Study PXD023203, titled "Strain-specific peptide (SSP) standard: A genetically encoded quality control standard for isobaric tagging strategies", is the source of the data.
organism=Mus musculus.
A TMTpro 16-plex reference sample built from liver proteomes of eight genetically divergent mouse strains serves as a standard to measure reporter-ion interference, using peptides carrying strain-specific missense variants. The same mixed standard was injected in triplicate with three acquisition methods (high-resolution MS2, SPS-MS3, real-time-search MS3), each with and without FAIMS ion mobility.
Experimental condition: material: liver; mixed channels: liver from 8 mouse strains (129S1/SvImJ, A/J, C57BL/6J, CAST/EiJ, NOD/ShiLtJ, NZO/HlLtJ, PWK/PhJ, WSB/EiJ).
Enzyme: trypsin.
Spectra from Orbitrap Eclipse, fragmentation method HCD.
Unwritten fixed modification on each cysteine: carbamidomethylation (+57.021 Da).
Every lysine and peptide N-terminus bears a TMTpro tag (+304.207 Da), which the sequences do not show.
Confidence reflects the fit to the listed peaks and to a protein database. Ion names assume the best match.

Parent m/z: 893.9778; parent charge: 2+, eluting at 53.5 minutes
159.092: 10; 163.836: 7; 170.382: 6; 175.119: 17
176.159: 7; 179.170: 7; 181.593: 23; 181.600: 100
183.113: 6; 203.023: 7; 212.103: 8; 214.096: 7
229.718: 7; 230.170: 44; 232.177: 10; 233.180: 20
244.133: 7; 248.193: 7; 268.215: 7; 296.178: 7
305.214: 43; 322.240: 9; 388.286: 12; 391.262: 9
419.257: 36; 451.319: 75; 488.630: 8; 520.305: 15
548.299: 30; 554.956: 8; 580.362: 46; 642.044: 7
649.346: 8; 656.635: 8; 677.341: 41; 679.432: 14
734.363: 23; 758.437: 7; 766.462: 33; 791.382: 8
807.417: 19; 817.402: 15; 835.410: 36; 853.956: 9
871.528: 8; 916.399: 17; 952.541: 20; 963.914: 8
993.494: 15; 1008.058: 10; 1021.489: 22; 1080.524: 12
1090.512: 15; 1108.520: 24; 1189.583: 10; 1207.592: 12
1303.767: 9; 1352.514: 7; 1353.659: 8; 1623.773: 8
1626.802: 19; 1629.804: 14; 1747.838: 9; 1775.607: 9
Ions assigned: y1+ (451.319) | y2+ (580.362) | intact tag (305.214) | b3+ (677.341) | b1+ (419.257) | b5+ (835.410) | y4+ (766.462) | b2+ (548.299) | b7+ (1108.520) | b4+ (734.363) | b6+ (1021.489) | y5+ (952.541) | a5+ (807.417) | a2+ (520.305) | a6+ (993.494) | b5-H2O+ (817.402) | b7-H2O+ (1090.512) | y3+ (679.432) | b8+ (1207.592) | a7+ (1080.524) | Imm-W (159.092) | b8-H2O+ (1189.583) | a1+ (391.262) | a3+ (649.346)
Likeliest peptide: NEEGTWSVEK
Confidence: 99%
Elemental formula: C66[13C]14H125N15[15N]4O26; Monoisotopic mass: 1785.9394 Da; Share of listed intensity explained: 54%; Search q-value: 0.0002; Protein: Selenium-binding protein 2 (Selenbp2, Q63836); Location: 280-289; Order not fixed by the main ion series: none